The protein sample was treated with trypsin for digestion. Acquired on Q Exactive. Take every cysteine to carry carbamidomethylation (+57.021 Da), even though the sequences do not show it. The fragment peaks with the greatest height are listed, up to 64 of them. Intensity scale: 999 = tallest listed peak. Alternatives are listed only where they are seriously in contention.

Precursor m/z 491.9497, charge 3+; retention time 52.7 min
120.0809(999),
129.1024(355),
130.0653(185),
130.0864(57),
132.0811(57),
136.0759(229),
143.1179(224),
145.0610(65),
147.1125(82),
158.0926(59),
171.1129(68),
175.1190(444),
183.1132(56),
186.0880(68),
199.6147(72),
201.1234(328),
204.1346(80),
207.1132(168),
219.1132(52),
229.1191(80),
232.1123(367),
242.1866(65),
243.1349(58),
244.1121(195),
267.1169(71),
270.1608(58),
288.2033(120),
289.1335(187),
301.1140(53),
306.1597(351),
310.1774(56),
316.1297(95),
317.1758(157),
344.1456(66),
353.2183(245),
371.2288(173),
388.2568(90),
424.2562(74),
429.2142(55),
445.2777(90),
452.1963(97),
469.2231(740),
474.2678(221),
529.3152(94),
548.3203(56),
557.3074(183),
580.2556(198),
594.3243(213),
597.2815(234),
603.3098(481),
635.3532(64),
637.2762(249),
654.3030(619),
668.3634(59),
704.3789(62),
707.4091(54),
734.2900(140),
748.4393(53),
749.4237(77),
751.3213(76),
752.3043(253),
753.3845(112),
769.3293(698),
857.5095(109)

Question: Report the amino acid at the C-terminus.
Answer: The residue is lysine (K).

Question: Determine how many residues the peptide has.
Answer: It contains 14 residues.

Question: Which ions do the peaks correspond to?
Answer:
y1 147.11
y2 204.13
y6 594.32
y7 707.41
b2 243.13
b3 371.23
b5²⁺ 270.16
b6 668.36
y1-H2O 129.10
y1-NH3 130.09
b3-H2O 353.22
b4-H2O 424.26
b7-H2O 749.42
imm F 120.08

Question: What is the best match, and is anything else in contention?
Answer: EIKAPEVIGSFVGK
Match probability: 0.99

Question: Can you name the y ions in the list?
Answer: y1, y2, y6 and y7.